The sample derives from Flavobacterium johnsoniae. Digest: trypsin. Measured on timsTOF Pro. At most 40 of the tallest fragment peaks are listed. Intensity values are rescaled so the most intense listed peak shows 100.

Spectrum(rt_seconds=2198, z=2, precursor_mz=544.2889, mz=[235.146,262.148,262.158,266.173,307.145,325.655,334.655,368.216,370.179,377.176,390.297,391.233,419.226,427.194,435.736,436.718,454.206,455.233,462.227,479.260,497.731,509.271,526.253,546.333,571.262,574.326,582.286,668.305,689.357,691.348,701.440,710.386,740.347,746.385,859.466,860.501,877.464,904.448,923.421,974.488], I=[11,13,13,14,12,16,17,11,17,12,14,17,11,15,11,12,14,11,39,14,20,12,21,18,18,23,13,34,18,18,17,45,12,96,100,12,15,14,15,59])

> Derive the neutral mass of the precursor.
The m/z less the proton mass (1.00728), all multiplied by 2, is 1086.563 Da.

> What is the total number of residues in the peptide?
10 residues long.

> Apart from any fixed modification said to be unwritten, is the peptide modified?
None to report.

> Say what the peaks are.
571.26: b6, 574.33: y5, 689.36: y6, 746.39: y7, 859.47: y8, 974.49: y9

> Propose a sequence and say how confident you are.
IDIGDGQTIR
Match probability: 99%

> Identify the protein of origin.
2-succinyl-5-enolpyruvyl-6-hydroxy-3-cyclohexene-1-carboxylate synthase (menD, A5FG67), residues 110 to 119.

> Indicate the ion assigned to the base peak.
At m/z 859.466 the ion is y8, which denotes the last 8 residues (IGDGQTIR), charge 1+.